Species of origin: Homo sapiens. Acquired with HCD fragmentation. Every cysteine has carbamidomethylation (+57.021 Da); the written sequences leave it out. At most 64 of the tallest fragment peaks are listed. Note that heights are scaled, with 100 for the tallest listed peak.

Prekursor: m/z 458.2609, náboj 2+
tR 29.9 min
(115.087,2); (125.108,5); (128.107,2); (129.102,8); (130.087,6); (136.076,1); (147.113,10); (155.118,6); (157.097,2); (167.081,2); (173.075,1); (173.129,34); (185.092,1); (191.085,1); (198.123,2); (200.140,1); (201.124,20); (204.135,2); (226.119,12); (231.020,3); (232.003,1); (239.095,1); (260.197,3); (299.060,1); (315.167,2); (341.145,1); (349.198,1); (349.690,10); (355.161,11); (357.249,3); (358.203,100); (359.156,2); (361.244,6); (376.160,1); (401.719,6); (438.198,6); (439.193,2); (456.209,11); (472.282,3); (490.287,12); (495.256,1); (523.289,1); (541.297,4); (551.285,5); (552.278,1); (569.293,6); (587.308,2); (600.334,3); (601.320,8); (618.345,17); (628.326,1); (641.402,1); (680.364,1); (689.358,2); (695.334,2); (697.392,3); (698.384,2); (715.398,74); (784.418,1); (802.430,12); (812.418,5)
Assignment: LSPQETLK
Match confidence: 0.99
PTMs: none | Calculated monoisotopic mass: 914.5073 Da | Matched intensity: 85% | Cleavages seen: 7 of 7 | Protein: Mitochondrial genome maintenance exonuclease 1 (MGME1, Q9BQP7) | Position in protein: 187-194 | Taxon: Homo sapiens | Stretches of unproven order: none
Interpreted peaks:
y1-H2O 129.102
y1-NH3 130.087
y1 147.113
int SP-CO 157.097
int SP-H2O 167.081
a2 173.129
int SP 185.092
int PQ-CO 198.123
b2 201.124
int PQ 226.119
y2 260.197
int QET-H2O 341.145
y6-H2O^2 349.198
y6-NH3^2 349.690
int PQE 355.161
y6^2 358.203
int QET 359.156
y3 361.244
y7^2 401.719
int PQET 456.209
y4-H2O 472.282
y4 490.287
int PQETL 569.293
y5-H2O 600.334
y5-NH3 601.320
y5 618.345
y6-H2O 697.392
y6 715.398
y7-H2O 784.418
y7 802.430